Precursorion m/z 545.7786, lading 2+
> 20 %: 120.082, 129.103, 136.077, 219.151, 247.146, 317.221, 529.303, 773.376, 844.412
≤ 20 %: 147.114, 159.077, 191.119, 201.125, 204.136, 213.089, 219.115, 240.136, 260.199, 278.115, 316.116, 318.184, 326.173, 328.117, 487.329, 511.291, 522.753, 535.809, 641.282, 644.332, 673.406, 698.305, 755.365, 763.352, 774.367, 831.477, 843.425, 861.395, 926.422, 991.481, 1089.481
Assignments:
147.114  y1 +K
204.136  y2 +G
317.221  y3 +L
529.303  y5 +PD
644.332  y6 +D
773.376  y7 +Q[+0.9840]
844.412  y8 +A
991.481  y9 +F
247.146  b2 +VF
318.184  b3 +A
129.103  y1-H2O
511.291  y5-H2O
755.365  y7-H2O
219.151  a2
191.119  int(FA-CO)
213.089  int(DP)
219.115  int(FA)
316.116  int(AQ[+0.9840]D)
326.173  int(PDL)
328.117  int(DPD)
120.082  F immonium
Assignment: VFAQ[+0.9840]DPDLGK [99%]
Error: +7.7 ppm | Bond coverage: 8 of 9 | Source protein: Protocadherin alpha-C1 (PCDHAC1, Q9H158) | Residues: 467-476 | Taxon: Homo sapiens

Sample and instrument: The biological material was derived from Homo sapiens. The peptides come from proteins digested with trypsin. MS2 fragmentation method: HCD.